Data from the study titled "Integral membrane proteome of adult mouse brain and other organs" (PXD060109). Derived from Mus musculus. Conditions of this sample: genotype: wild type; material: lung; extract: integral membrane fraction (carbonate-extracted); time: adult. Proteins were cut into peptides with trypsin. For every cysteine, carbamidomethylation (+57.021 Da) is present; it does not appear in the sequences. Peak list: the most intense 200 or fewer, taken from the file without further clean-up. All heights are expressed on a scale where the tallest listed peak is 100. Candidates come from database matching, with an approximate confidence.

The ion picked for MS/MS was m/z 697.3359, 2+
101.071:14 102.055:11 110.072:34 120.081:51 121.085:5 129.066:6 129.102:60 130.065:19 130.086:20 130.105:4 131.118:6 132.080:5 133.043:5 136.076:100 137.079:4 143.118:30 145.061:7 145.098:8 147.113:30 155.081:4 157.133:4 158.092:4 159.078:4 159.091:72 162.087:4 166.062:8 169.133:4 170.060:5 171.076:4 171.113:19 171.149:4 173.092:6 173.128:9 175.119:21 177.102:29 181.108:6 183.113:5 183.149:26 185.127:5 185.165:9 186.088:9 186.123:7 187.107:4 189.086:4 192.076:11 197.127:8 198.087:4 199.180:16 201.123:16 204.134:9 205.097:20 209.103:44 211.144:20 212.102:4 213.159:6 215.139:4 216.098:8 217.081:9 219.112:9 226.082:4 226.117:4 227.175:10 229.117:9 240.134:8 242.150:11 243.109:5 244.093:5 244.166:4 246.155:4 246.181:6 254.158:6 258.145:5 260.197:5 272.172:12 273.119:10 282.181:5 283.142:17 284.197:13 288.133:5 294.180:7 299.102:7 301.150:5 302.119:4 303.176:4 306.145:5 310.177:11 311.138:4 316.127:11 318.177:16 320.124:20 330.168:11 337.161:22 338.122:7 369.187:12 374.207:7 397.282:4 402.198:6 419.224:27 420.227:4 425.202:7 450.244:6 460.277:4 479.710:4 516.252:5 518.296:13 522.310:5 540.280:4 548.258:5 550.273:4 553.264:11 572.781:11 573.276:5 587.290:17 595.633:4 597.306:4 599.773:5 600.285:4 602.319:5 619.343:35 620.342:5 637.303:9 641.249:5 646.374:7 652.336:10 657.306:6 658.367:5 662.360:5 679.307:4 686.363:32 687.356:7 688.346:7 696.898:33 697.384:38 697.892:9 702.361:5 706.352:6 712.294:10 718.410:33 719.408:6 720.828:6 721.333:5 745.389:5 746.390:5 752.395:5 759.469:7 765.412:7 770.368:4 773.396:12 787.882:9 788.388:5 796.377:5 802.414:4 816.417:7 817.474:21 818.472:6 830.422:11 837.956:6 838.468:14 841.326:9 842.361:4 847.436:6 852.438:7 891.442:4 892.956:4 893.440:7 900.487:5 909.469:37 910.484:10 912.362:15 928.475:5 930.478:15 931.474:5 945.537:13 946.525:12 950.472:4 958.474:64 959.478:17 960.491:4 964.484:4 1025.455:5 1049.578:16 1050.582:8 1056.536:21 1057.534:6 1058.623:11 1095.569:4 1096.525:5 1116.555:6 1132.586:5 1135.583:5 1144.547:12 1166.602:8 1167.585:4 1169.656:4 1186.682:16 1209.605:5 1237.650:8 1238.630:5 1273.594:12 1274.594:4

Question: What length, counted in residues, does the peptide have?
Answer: 12 amino acid residues.

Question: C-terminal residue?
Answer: Lysine, K.

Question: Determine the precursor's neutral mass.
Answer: 1392.657 Da, from (m/z − 1.00728) × 2.

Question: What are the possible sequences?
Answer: SSYFGSLVQDYK
Confidence in the match: near certain, 99%

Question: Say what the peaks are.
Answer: 101.071 Imm-Q, 120.081 Imm-F, 121.085 Imm-F+i, 129.102 y1-H2O, 130.086 y1-NH3, 130.105 y1-H2O+i, 136.076 Imm-Y, 137.079 Imm-Y+i, 147.113 y1, 240.134 int GSL-H2O, 258.145 int GSL, 310.177 y2, 320.124 b3-H2O, 374.207 y6-H2O(2+), 425.202 y3, 553.264 y4, 652.336 y5, 765.412 y6, 852.438 y7, 909.469 y8, 1056.536 y9, 1057.534 y9+i
Probably co-isolated: AHQLWLSVEALK, charge 2, m/z 697.89; its peaks: 209.103 b2, 260.197 y2, 337.161 b3, 450.244 b4, 460.277 y4, 646.374 y6, 945.537 y8, 1058.623 y9, 1135.583 b10, 1186.682 y10